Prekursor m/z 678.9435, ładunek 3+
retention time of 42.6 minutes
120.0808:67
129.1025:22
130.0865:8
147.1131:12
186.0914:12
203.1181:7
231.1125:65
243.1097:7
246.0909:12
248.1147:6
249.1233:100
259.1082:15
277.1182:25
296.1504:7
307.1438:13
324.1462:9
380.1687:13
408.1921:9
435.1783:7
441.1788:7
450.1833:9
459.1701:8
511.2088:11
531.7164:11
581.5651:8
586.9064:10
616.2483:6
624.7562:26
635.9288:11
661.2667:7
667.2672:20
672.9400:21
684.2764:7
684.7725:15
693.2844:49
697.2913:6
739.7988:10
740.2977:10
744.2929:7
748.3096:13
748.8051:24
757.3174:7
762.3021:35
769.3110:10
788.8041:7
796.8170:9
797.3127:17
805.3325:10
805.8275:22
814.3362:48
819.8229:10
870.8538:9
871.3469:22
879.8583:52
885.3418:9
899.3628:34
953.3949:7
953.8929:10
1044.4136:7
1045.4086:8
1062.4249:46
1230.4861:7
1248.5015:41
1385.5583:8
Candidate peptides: {"EFMNQHWYHC(cam)H(cam)TC(cam)K": "90%"}
PTMs: carbamidomethylation on C10, carbamidomethylation on H11 and carbamidomethylation on C13
Calculated monoisotopic mass: 2033.8083 Da
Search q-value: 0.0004
Species: Trichoplusia ni
Fragment assignments:
y1+	147.11
y2+	307.14
y3+	408.19
y5+	762.30
y6+	899.36
y6++	450.18
y7+	1062.42
y7++	531.72
y8+	1248.50
y8++	624.76
y9+	1385.56
y9++	693.28
y10++	757.32
y11++	814.34
y12++	879.86
y12+++	586.91
y13++	953.39
y13+++	635.93
b2+	277.12
y1-H2O+	129.10
y1-NH3+	130.09
y5-H2O+	744.29
y6-H2O++	441.18
y7-H2O+	1044.41
y7-NH3+	1045.41
y8-H2O+	1230.49
y8-NH3++	616.25
y9-H2O++	684.28
y9-NH3++	684.77
y10-H2O++	748.31
y10-NH3++	748.81
y11-H2O++	805.33
y11-NH3++	805.83
y12-H2O++	870.85
y12-NH3++	871.35
b2-H2O+	259.11
b6-H2O+	769.31
a2+	249.12
a3+	380.17
p-H2O+++	672.94
int NQ	243.11
int MN	246.09
int HW-CO	296.15
int HW	324.15
int MNQH	511.21
Imm-F	120.08
y13++ isotope	953.89

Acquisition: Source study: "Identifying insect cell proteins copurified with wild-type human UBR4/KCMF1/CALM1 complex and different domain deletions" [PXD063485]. The material is from Trichoplusia ni. The sample: strain: High Five cells; material: purified recombinant human UBR4/KCMF1/CALM1 complex with copurified insect proteins; extract: HisTrap affinity and size-exclusion purification. Proteins were subjected to digestion with trypsin. The instrument was Orbitrap Exploris 480, and the fragmentation method was HCD.